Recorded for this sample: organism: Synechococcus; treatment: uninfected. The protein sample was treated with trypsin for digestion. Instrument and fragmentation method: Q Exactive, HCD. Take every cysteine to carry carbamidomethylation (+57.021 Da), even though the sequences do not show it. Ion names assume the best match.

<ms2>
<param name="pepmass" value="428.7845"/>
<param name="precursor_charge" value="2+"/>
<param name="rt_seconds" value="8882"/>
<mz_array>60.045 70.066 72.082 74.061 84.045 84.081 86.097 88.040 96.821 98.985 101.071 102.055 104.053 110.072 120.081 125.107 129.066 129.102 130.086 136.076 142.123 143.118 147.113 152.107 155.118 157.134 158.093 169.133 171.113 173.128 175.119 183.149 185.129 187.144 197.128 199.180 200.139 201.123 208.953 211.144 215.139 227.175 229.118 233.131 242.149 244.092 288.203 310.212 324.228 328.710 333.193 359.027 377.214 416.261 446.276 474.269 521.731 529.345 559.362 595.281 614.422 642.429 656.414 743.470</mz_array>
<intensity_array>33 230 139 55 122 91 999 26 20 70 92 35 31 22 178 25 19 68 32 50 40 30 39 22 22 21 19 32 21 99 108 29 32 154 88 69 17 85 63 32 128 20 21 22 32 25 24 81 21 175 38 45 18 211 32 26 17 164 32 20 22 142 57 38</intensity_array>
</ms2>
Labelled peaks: 175.119 (y1 +R), 288.203 (y2 +L), 416.261 (y4 +GA), 529.345 (y5 +I), 642.429 (y6 +L), 743.470 (y7 +T), 215.139 (b2 +LT), 158.093 (y1-NH3), 197.128 (b2-H2O), 310.212 (b3-H2O), 187.144 (a2), 101.071 (internal GA-CO), 129.066 (internal GA), 143.118 (internal IG-CO), 157.134 (internal AL-CO), 171.113 (internal IG), 185.129 (internal AL), 199.180 (internal LI-CO), 227.175 (internal LI), 242.149 (internal IGA), 74.061 (T immonium), 86.097 (L/I immonium)
Possible peptides:
  LTLIGALR (near certain)
Formula: C39H73N11O10
Theoretical neutral mass: 855.5542 Da
Backbone bonds with an ion: 6 of 7
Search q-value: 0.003
Neutral mass: 855.554 Da